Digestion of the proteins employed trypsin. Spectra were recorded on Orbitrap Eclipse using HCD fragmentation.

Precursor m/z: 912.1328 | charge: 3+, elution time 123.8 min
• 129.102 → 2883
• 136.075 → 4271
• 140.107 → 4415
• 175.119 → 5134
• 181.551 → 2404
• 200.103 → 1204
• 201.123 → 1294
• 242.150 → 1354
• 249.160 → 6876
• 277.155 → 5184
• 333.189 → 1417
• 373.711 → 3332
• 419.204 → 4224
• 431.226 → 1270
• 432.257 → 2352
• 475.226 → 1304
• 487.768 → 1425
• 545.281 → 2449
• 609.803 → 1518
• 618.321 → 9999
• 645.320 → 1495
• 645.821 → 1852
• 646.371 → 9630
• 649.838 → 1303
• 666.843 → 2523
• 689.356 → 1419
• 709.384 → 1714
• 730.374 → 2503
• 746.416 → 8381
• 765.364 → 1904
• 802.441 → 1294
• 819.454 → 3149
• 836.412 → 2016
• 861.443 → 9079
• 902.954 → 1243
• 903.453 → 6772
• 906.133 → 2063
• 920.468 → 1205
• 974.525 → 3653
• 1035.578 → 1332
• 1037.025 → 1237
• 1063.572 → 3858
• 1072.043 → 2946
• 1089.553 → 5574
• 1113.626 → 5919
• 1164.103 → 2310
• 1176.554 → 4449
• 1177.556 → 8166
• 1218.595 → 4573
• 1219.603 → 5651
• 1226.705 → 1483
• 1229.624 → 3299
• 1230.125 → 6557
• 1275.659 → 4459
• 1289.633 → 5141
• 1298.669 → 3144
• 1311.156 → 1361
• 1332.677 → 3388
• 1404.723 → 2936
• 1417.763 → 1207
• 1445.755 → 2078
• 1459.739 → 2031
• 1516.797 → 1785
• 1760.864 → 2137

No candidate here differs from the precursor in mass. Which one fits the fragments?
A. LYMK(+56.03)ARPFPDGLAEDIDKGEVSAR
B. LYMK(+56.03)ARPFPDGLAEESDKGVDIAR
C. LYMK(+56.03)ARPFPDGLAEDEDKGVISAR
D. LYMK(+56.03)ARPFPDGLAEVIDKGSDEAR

Option A, LYMK(+56.03)ARPFPDGLAEDIDKGEVSAR. How many b and y ions match? 32 for A, 22 for B, 26 for C and 22 for D.

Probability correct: 90%
Assigned peaks: 136.075: Imm-Y, 175.119: y1, 242.150: GLA internal, 249.160: a2, 277.155: b2, 333.189: y3, 373.711: y7^2+, 431.226: y8^2+, 432.257: y4, 487.768: y9^2+, 545.281: y10^2+, 609.803: y11^2+, 618.321: y6, 645.320: y12^2+, 645.821: y12^2+ 13C, 666.843: b11^2+, 730.374: y14^2+, 746.416: y7, 819.454: b6, 836.412: y16^2+, 861.443: y8, 906.133: prec-H2O^3+, 974.525: y9, 1035.578: a8, 1063.572: b8, 1072.043: y20^2+, 1089.553: y10, 1164.103: y21^2+, 1218.595: y11, 1219.603: y11 13C, 1229.624: y22^2+, 1230.125: y22^2+ 13C, 1275.659: b10, 1289.633: y12, 1311.156: y23^2+, 1332.677: b11, 1417.763: a12, 1445.755: b12, 1459.739: y14, 1516.797: b13, 1760.864: b15